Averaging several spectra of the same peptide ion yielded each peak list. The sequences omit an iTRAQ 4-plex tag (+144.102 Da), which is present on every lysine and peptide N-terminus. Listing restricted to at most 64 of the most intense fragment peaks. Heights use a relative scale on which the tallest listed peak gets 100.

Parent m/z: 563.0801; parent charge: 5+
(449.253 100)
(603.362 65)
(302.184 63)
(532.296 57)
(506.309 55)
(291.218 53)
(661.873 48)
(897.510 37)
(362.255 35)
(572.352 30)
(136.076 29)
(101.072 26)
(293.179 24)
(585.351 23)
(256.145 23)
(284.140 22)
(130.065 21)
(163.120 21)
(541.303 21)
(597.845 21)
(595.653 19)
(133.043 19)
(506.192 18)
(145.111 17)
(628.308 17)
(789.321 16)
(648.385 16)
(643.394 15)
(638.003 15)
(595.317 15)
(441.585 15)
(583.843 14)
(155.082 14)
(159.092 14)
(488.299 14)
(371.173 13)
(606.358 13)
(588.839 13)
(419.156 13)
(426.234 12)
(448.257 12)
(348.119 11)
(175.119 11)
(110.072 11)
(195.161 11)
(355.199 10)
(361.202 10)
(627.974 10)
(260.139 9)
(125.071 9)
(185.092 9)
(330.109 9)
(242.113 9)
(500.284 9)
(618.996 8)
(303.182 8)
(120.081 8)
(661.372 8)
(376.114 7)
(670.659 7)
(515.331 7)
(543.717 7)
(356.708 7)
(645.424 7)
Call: DIKHDPSLQPWS[+79.9663]ASYDPGSAK - 0.50 or DIKHDPSLQPWSAS[+79.9663]YDPGSAK - 0.40 or DIKHDPSLQPWSASY[+79.9663]DPGSAK - 0.10
The peaks do not settle the modification site.
Source protein: Carbonic anhydrase 3 (Ca3, P16015) | Protein's organism: Mus musculus
Marked peaks, taking the likeliest candidate: 101.072 -> Imm-Q, 110.072 -> Imm-H, 136.076 -> Imm-Y, 145.111 -> intact tag, 155.082 -> int PG, 159.092 -> Imm-W, 185.092 -> int PS, 242.113 -> int PGS, 256.145 -> int PW-CO, 260.139 -> b_1, 284.140 -> int PW, 291.218 -> y_1, 293.179 -> y_5-H2O²⁺, 302.184 -> y_5²⁺, 361.202 -> b_7³⁺, 362.255 -> y_2, 426.234 -> int PSLQ, 441.585 -> b_9³⁺, 449.253 -> b_5²⁺, 488.299 -> y_4-H2O, 506.309 -> y_4, 532.296 -> b_7-H2O²⁺, 541.303 -> b_7²⁺, 585.351 -> y_5-H2O, 588.839 -> b_8-H2O²⁺, 597.845 -> b_8²⁺, 603.362 -> y_5, 645.424 -> b_3, 661.873 -> b_9²⁺, 897.510 -> b_5

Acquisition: The specimen is from Mus musculus. Ions fragmented via HCD.